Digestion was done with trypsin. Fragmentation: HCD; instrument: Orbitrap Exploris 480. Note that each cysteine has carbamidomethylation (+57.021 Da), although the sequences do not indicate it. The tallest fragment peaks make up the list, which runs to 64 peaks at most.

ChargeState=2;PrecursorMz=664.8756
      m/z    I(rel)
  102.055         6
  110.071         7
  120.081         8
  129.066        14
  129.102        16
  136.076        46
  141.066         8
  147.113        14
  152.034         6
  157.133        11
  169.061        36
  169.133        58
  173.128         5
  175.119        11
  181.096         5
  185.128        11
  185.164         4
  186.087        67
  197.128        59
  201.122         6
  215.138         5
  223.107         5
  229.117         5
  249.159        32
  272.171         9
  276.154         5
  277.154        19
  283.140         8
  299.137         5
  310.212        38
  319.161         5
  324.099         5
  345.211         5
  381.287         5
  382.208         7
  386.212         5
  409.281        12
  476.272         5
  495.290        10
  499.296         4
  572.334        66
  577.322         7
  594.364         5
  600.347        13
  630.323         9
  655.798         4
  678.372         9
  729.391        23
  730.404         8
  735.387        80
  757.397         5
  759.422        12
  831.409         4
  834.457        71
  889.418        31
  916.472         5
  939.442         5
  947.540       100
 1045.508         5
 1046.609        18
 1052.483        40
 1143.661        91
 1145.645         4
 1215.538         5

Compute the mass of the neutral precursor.
Neutral mass: 1327.737 Da; formula: (m/z − 1.00728) × 2.

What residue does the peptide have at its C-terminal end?
It is lysine (K).

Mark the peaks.
m/z 102.06: immonium E
m/z 129.10: y1-H2O
m/z 147.11: y1
m/z 169.06: b2-NH3
m/z 169.13: int. PV-CO
m/z 173.13: int. SI-CO
m/z 186.09: b2
m/z 197.13: int. PV
m/z 201.12: int. SI
m/z 276.15: y2
m/z 283.14: b3
m/z 310.21: int. PVL
m/z 382.21: b4
m/z 409.28: int. PVLV
m/z 476.27: y4
m/z 495.29: b5
m/z 572.33: y11 2+
m/z 577.32: y5
m/z 594.36: b6
m/z 678.37: y6
m/z 735.39: y7
m/z 834.46: y8
m/z 947.54: y9
m/z 1046.61: y10
m/z 1143.66: y11

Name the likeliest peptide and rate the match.
1. GQPVLVGTTSIEK, high, 99%
Apparently also in the isolation window: LYYCETLNPR/2 at m/z 664.82, with y1 175.12, y2 272.17, b2 277.15, y3 386.21, y4 499.30, y5 600.35, y6 729.39, y7 889.42, y8 1052.48, y9 1215.54